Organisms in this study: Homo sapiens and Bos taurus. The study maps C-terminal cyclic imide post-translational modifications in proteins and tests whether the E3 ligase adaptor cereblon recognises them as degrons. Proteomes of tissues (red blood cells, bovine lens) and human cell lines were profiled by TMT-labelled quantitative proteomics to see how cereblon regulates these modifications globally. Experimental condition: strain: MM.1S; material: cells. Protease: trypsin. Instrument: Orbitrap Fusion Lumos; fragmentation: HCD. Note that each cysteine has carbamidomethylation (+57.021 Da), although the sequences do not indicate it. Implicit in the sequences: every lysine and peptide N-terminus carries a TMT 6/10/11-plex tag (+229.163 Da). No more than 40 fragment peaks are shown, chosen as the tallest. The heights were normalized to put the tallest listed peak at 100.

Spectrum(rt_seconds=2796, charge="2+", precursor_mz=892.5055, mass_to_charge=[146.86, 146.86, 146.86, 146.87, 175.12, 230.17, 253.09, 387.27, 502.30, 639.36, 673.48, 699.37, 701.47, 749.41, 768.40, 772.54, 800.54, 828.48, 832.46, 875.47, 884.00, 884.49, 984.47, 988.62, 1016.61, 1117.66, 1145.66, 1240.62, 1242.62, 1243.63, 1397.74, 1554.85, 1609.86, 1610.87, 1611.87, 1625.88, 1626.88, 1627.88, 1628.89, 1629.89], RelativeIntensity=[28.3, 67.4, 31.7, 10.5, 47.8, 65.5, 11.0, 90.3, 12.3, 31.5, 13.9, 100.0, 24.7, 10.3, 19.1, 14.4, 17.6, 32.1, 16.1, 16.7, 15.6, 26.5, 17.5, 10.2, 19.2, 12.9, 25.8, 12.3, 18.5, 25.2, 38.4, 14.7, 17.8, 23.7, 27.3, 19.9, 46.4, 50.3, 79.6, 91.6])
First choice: NKVSEEHDVLR [0.99]
Calculated monoisotopic mass: 1782.9994 Da
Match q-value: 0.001
Neutral mass: 1782.996 Da
Order taken from the database: N1-K2, S4-E5, V9-L10
Assigned peaks: y1 = 175.12, y3 = 387.27, y4 = 502.30, y5 = 639.36, y6 = 768.40, y8 = 984.47, b2 = 701.47, b3 = 800.54, b5 = 1016.61, b6 = 1145.66, b8 = 1397.74, b8 2+ = 699.37, a2 = 673.48, a3 = 772.54, a5 = 988.62, a6 = 1117.66, prec-NH3 2+ = 884.00, HD internal = 253.09, cleaved tag = 230.17, prec-NH3 2+ M+1 = 884.49